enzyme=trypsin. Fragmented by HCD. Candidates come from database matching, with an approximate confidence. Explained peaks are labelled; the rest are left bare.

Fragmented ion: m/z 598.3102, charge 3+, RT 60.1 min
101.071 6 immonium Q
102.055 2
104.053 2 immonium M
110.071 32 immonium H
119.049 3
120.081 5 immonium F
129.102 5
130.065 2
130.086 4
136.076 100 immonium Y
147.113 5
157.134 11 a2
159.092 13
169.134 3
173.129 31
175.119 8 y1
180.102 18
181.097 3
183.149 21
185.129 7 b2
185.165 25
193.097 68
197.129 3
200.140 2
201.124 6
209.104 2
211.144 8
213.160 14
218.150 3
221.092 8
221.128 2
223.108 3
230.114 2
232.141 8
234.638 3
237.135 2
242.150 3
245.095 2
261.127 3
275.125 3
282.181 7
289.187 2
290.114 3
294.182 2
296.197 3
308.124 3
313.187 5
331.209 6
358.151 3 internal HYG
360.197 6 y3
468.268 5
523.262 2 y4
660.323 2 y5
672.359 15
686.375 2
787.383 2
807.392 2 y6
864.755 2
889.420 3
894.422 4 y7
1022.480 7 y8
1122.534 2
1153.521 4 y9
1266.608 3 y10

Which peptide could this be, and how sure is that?
LALTQLMQSFHYGQR, secure

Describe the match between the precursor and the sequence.
That is an error of -0.1 ppm, since the calculated m/z is 598.3103.